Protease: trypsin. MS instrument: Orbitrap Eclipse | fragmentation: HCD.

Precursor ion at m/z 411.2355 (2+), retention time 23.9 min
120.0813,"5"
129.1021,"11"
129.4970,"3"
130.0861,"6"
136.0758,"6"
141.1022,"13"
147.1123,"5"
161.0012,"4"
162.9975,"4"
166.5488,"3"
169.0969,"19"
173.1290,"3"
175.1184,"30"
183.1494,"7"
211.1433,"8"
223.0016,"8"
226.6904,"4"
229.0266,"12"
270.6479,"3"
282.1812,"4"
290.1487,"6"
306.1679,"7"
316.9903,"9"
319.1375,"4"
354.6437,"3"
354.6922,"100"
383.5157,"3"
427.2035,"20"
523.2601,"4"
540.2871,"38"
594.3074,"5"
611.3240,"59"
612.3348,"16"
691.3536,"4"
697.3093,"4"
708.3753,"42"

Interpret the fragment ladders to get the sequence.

The 2+ precursor ion, m/z 411.2355, has neutral mass 820.456 Da.

y fragments, read from the C-terminus, starting with one water and one proton (19.018):
y1 175.1184: +156.1006 = R
y2 290.1487: +115.0303 = D
y3 427.2035: +137.0548 = H
y4 540.2871: +113.0836 = L/I
y5 611.3240: +71.0369 = A
y6 708.3753: +97.0513 = P
Spacing between the final y ion and MH+: 113.09 = L/I

b ladder (N-terminus first), start = proton (1.007):
b2 211.1433: +210.1360 = possibly L/I + P (order not shown)
b3 282.1812: +71.0379 = A

The matching sequence is IPALHDR, which has a calculated mass of 820.456 Da. Telling L from I takes more than these masses.

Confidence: 0.99
Explained peaks: 141.1022 is int. PA-CO, 169.0969 is int. PA, 175.1184 is y1, 183.1494 is a2, 211.1433 is b2, 270.6479 is y4++, 282.1812 is b3, 290.1487 is y2, 306.1679 is y5++, 354.6922 is y6++, 427.2035 is y3, 523.2601 is y4-NH3, 540.2871 is y4, 611.3240 is y5, 691.3536 is y6-NH3, 708.3753 is y6